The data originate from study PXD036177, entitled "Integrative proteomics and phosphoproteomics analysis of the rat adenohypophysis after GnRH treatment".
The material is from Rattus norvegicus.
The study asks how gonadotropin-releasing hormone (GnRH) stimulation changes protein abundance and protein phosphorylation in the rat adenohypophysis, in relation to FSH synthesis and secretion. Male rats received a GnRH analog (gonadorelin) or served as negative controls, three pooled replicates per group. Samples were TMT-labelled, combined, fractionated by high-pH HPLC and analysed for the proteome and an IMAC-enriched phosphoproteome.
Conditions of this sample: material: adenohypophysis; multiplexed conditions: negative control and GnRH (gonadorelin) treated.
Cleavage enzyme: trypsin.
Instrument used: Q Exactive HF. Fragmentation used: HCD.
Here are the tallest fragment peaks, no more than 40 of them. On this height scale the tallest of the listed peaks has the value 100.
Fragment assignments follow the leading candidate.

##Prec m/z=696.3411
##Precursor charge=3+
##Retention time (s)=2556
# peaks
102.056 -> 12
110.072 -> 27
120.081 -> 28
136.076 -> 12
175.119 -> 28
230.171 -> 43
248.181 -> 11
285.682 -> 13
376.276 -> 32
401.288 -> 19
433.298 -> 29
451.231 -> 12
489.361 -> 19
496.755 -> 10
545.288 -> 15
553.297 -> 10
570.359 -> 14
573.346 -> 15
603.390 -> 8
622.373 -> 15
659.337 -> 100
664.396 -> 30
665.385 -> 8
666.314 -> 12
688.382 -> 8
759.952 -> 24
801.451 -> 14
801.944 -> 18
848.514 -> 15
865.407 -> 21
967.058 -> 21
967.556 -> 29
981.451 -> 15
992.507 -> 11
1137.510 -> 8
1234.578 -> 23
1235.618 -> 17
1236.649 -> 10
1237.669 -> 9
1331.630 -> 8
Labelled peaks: imm(E) at 102.056, imm(F) at 120.081, y1 at 175.119, whole tag at 230.171, y3 at 451.231, b2 at 545.288, b3 at 659.337, y12²⁺ at 666.314, y7 at 865.407, y10 at 1137.510, y11 at 1234.578, y12 at 1331.630
Candidate sequences: {"(+229.16)-WENPPPSNAGLEDFER": "99%"}
Modified residues: a TMT 6/10/11-plex tag on the N-terminus; Precursor mass error: +2.7 ppm; Matched intensity: 40%; Source protein: cAMP-dependent protein kinase catalytic subunit beta (Prkacb, P68182); Measured neutral mass: 2086.001 Da; Residues whose order the peaks leave open: W1-E2, S7-A9, G10-D13, F14-E15